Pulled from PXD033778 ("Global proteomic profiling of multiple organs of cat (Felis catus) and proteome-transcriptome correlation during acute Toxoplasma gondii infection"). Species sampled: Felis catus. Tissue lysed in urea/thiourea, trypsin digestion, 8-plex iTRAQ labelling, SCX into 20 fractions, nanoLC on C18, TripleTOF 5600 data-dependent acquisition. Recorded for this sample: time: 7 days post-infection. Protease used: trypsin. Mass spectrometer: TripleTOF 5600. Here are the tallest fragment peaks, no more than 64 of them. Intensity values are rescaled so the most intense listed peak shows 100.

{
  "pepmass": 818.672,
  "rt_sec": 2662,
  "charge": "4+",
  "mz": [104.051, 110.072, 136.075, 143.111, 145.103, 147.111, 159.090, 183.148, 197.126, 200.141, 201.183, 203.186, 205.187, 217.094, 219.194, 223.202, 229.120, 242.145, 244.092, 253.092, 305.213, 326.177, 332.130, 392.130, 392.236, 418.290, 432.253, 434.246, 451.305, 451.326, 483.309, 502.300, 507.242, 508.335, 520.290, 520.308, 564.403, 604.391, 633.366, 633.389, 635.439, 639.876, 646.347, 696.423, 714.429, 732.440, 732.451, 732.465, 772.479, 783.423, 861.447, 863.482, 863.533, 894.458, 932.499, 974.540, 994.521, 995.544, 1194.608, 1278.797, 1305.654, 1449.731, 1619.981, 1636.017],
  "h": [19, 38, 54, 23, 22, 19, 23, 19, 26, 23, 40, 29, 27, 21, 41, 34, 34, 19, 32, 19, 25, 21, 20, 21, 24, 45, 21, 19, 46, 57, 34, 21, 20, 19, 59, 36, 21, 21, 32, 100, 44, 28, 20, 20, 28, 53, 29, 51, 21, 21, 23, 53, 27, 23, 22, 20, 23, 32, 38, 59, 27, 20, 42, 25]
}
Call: [iTRAQ8plex]-SQIVMMEASAENILQQDFC[Carbamidomethyl]HAIK[iTRAQ8plex] (confidence 90%)
Modifications: an iTRAQ 8-plex tag on the N-terminus, carbamidomethylation on C19 and an iTRAQ 8-plex tag on K23
Theoretical neutral mass: 3270.6660 Da
Intensity explained: 29%
Backbone bonds with an ion: 9 of 22
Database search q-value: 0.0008
Protein match: polyribonucleotide nucleotidyltransferase (PNPT1, A0ABI7VQZ0)
Location: 208-230
Protein's organism: Felis catus
Annotated peaks: 633.389 [b3] | 451.326 [y1] | 863.482 [b5] | 635.439 [y3] | 1194.608 [b8] | 110.072 [H immonium] | 520.308 [b2] | 732.451 [b4] | 1305.654 [y8-NH3] | 305.213 [tag ion] | 994.521 [b6] | 392.130 [internal MME] | 564.403 [y2] | 502.300 [b2-H2O] | 332.130 [internal MEA] | 104.051 [M immonium]